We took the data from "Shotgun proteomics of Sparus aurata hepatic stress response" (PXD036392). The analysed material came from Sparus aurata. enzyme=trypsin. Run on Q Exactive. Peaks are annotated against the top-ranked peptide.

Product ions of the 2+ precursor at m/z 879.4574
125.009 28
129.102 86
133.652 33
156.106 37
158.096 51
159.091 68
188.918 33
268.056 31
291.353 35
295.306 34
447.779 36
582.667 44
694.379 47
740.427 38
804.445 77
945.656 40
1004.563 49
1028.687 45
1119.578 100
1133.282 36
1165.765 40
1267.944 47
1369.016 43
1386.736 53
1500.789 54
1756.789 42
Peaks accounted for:
| m/z | ion |
|---|---|
| 129.102 | y1-H2O |
| 159.091 | W immonium |
| 804.445 | y7 |
| 1004.563 | y9 |
| 1119.578 | y10 |
| 1386.736 | y13 |
| 1500.789 | y15 |
Best hit: WAGGPGLDSITADEIKK (prob. 90%)
Elemental formula: C78H124N20O26
Precursor mass error: +0.4 ppm
Explained intensity: 40%
Bond coverage: 5 of 16
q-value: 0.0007
Taxon: Sparus aurata